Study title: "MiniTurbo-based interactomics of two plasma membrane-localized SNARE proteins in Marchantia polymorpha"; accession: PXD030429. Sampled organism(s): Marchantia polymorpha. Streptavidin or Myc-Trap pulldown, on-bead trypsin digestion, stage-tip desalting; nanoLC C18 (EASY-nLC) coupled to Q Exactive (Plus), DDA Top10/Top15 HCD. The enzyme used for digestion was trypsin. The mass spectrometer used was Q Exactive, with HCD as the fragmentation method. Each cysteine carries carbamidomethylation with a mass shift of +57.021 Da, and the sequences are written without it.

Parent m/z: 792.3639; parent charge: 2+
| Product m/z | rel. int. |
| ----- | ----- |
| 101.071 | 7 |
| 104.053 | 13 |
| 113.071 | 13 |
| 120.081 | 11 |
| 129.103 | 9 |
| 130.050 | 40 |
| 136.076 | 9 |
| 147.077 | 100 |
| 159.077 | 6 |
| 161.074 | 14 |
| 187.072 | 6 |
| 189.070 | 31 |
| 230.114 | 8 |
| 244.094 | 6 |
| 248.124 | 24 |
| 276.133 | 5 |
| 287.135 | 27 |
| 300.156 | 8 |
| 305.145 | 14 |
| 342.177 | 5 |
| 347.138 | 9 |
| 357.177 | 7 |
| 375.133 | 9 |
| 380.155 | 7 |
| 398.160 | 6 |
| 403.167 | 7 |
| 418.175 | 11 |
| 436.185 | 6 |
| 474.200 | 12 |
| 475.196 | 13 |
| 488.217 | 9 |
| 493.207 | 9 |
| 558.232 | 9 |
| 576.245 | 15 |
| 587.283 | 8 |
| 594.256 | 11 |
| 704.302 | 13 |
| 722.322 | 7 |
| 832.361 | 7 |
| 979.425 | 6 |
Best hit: GMVDALFQGATGMGTQ (confidence 99%)
Mass error: +0.8 ppm
Intensity explained: 82%
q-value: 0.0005
Termini: one end was not made by the enzyme
Order not shown by the fragments: G1-M2, V3-D4, F7-A10
Fragment ions: imm. Q 101.071, imm. M 104.053, imm. F 120.081, y1-NH3 130.050, y1 147.077, int TG 159.077, a2 161.074, int DA 187.072, b2 189.070, y2-H2O 230.114, y2 248.124, int FQ 276.133, y3-H2O 287.135, int DAL 300.156, y3 305.145, int TGMG 347.138, b4 403.167, y4-H2O 418.175, y4 436.185, b5 474.200, y5-H2O 475.196, y5 493.207, y6-H2O 576.245, b6 587.283, y6 594.256, y8-H2O 704.302, y9-H2O 832.361, y10-H2O 979.425